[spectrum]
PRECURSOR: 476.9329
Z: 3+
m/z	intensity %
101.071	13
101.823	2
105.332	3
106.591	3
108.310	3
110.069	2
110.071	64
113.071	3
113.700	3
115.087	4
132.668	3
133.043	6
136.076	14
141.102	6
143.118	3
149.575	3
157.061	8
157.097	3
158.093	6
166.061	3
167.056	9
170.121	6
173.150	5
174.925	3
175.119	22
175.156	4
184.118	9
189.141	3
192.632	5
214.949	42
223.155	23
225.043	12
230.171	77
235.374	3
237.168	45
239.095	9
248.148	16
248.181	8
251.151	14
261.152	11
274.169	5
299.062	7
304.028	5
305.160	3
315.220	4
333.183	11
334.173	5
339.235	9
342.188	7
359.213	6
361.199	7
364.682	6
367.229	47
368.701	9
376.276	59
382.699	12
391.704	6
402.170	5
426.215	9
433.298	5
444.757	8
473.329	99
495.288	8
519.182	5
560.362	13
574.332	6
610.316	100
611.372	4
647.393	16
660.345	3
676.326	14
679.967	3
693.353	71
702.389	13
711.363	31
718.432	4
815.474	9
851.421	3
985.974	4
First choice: [TMT6plex]-HQDTASSPK[TMT6plex]
ID confidence: 0.99
PTMs: a TMT 6/10/11-plex tag on the N-terminus and a TMT 6/10/11-plex tag on K9
Molecular formula: C55[13C]8H103N15[15N]2O20
Calculated monoisotopic mass: 1427.7774 Da
Intensity explained: 64%
Backbone bonds with an ion: 8 of 8
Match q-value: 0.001
Measured neutral mass: 1427.777 Da
Order taken from the database: none
Peaks accounted for: 101.071 is imm(Q); 110.071 is imm(H); 184.118 is b1²⁺; 230.171 is intact tag; 237.168 is y2²⁺; 248.148 is b2²⁺; 339.235 is a1; 367.229 is b1; 376.276 is y1; 382.699 is b5-H2O²⁺; 391.704 is b5²⁺; 426.215 is b6-H2O²⁺; 473.329 is y2; 495.288 is b2; 560.362 is y3; 610.316 is b3; 647.393 is y4; 693.353 is b4-H2O; 711.363 is b4; 718.432 is y5; 851.421 is b6-H2O

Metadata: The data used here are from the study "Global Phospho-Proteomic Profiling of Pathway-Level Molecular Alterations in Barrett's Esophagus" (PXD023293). Sample species: Homo sapiens. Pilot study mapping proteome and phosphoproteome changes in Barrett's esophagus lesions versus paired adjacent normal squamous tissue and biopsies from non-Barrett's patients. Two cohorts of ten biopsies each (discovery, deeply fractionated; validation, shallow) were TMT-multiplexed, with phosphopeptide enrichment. Recorded for this sample: material: esophageal biopsy; multiplexed: Barrett's esophagus, paired adjacent normal and non-Barrett's control biopsies. Enzymatic digestion was performed using trypsin. Instrument for these spectra: Q Exactive HF-X. Where isotope peaks gave a fragment's charge, it was converted to its singly charged m/z.